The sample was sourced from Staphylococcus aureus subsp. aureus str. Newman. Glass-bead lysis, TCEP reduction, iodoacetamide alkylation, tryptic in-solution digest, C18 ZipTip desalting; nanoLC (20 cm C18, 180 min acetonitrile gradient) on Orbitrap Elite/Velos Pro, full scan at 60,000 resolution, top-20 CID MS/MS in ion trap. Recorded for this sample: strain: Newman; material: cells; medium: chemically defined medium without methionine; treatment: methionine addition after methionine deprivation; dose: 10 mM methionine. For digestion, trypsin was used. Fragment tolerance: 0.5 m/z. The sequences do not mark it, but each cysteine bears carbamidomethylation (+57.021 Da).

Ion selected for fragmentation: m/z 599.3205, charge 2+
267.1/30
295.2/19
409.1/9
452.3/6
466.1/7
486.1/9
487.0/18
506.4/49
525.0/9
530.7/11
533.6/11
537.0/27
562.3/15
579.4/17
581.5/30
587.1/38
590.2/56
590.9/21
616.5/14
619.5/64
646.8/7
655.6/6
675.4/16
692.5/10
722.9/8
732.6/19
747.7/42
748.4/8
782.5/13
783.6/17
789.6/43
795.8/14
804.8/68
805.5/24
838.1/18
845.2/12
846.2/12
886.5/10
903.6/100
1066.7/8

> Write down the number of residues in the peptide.
Length: 10 residues.

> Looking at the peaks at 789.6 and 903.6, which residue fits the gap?
Taking the difference yields 114.0, in agreement with asparagine (N), residue mass 114.0.

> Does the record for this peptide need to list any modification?
The answer is no.

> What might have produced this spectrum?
{"MYNGILPVYK": "99%"}

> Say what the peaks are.
903.6 [y8], 619.5 [y5], 590.2 [precursor-H2O++], 506.4 [y4], 789.6 [y7], 267.1 [a2], 295.2 [b2], 732.6 [y6], 579.4 [b5], 675.4 [b6-NH3], 562.3 [b5-NH3], 886.5 [y8-NH3], 692.5 [b6], 409.1 [b3], 1066.7 [y9], 466.1 [b4], 452.3 [y8++]

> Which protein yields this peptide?
tRNA pseudouridine synthase B (truB, A6QGH0), residues 1 to 10.